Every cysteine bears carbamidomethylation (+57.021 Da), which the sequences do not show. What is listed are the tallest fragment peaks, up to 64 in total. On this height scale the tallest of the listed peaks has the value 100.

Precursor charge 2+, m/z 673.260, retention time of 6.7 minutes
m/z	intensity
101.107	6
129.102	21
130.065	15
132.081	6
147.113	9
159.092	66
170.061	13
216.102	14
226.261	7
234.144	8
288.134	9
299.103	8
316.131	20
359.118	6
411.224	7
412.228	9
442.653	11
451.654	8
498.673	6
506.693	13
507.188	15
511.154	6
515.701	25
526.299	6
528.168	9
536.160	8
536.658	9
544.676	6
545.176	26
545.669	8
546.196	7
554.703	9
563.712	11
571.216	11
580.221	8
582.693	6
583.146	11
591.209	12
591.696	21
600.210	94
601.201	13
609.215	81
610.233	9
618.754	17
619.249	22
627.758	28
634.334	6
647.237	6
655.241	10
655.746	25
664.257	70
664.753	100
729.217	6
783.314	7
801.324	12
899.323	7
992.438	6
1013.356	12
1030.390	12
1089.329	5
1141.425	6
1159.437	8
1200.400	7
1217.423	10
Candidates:
1) WENDECAQKK + a calcium ion in place of two protons (+37.947 Da) (site open) (good, 90%)
Observed mass: 1344.505 Da
Fragment matches: {"immonium K": 101.107, "y1-H2O": 129.102, "y1": 147.113, "immonium W": 159.092, "a2": 288.134, "b2": 316.131, "internal END": 359.118, "y8-H2O++": 506.693, "y8-NH3++": 507.188, "y8++": 515.701, "b4-NH3": 528.168, "y9-H2O++": 571.216, "y9++": 580.221, "b9-H2O++": 591.209, "b9-NH3++": 591.696, "b9++": 600.210, "y5": 634.334, "precursor-H2O++": 664.257, "precursor-NH3++": 664.753, "y6-H2O": 783.314, "y6": 801.324, "y7-NH3": 899.323, "y8": 1030.390, "y9-H2O": 1141.425, "y9": 1159.437}

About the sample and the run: Digest: trypsin. MS instrument: Orbitrap Exploris 480.